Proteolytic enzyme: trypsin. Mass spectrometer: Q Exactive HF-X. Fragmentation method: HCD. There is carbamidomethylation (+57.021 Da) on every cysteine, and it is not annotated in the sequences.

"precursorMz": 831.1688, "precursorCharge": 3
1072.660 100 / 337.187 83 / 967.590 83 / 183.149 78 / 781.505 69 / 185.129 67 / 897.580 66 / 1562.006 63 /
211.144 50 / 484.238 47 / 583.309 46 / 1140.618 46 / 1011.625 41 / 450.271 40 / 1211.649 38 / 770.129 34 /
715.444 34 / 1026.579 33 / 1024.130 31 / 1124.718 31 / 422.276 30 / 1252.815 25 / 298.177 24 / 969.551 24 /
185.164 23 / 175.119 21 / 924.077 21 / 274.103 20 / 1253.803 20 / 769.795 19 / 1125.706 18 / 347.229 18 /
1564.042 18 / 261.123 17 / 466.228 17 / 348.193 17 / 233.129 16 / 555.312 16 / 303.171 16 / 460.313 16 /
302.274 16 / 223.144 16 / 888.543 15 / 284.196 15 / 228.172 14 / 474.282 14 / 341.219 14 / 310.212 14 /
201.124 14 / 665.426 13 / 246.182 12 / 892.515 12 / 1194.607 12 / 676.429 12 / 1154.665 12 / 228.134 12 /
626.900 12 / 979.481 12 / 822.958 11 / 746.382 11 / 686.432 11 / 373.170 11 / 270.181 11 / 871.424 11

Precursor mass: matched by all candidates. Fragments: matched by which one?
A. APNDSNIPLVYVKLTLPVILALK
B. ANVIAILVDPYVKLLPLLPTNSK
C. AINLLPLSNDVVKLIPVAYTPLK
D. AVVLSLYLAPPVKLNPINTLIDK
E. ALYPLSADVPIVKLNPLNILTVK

Option: E; peptide: ALYPLSADVPIVKLNPLNILTVK. Looking at matched b and y ions, we get 0 for A, 2 for B, 1 for C, 2 for D and 19 for E.

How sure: very high, 99%
Ions assigned:
y2 +VK 246.18
y3 +T 347.23
y4 +L 460.31
y8 897.58
y9 +N 1011.63
y10 +L 1124.72
y11 +K 1252.82
y11^2+ 626.90
y12^2+ +V 676.43
y14 +PI 1562.01
y14^2+ 781.51
y16^2+ +DV 888.54
y17^2+ +A 924.08
y18^2+ +S 967.59
y19^2+ +L 1024.13
y20^2+ +P 1072.66
y20^3+ 715.44
y21^3+ +Y 769.80
b2 +AL 185.13
b3 +Y 348.19
b11 1140.62
y2-H2O 228.17
internal-PL-CO 183.15
internal-LS 201.12
internal-PL 211.14
internal-LN 228.13
internal-YP-CO 233.13
internal-YP 261.12
internal-SAD 274.10
internal-PLS 298.18
internal-VPI 310.21
internal-LNI 341.22
internal-SADV 373.17
internal-PLSAD 484.24
internal-PLSADV 583.31
y21^3+ isotope 770.13